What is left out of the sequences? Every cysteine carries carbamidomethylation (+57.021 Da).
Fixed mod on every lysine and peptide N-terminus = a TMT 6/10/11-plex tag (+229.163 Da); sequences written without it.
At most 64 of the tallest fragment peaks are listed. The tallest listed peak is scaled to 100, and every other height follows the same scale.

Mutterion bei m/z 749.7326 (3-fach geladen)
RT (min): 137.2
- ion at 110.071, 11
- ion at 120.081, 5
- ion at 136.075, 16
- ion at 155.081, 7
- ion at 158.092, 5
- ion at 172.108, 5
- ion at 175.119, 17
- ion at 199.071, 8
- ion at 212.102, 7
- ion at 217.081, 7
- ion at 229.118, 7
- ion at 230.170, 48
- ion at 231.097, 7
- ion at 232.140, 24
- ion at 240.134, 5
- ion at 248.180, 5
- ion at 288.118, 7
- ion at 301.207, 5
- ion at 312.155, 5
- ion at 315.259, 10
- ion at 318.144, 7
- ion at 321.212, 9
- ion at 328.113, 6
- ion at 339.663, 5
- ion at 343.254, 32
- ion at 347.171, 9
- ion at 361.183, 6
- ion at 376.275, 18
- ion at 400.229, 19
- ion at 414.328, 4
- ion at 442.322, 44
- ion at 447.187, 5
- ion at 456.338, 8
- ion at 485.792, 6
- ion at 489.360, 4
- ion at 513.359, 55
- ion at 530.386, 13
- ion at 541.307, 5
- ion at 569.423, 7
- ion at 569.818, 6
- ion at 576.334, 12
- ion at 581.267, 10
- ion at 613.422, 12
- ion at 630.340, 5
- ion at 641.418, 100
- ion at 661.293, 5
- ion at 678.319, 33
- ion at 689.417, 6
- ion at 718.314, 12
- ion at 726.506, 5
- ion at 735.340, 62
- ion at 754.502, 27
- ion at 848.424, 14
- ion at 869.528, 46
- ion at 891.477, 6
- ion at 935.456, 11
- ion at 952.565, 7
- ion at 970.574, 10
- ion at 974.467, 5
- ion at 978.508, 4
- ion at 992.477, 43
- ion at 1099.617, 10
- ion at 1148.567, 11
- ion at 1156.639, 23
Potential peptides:
  LVAQLDTEGVGSLGPGYEGR	99%
Modified residues: only the fixed ones | Formula: C95[13C]4H160N25[15N]O33 | Calculated mass: 2246.1746 Da | Precursor error: +0.6 ppm | Bonds covered: 18 of 19 | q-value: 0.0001 | Protein: Immunoglobulin superfamily member 8 (IGSF8, A0A4X1VTI3) | Protein positions: 472-491 | Protein's organism: Sus scrofa
Assignments: 641.42: b4 | 735.34: y7 | 513.36: b3 | 230.17: whole tag | 869.53: b6 | 442.32: b2 | 992.48: y10 | 678.32: y6 | 343.25: b1 | 754.50: b5 | 232.14: y2 | 1156.64: b9 | 175.12: y1 | 136.08: Y immonium | 848.42: y8 | 718.31: y7-17 | 613.42: a4 | 1148.57: y12 | 935.46: y9 | 1099.62: b8 | 581.27: y5 | 315.26: a1 | 970.57: b7 | 199.07: internal DT-18 | 217.08: internal DT | 952.57: b7-18 | 318.14: internal PGY | 231.10: internal TE | 212.10: internal GPG | 155.08: internal GP | 229.12: internal LD | 288.12: internal TEG | 361.18: y3 | 158.09: y1-17 | 339.66: y6(2+) | 661.29: y6-17 | 447.19: internal PGYE | 974.47: y10-18 | 726.51: a5 | 414.33: a2

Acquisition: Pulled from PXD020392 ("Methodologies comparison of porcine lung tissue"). Sample origin: Sus scrofa domesticus. Sample details: material: lung tissue; tmt mix: control and hydrogen sulfide inhalation lung samples; fraction: fraction 4. Peptides were produced with trypsin as the protease. Instrument and fragmentation method: Orbitrap Fusion Lumos, HCD.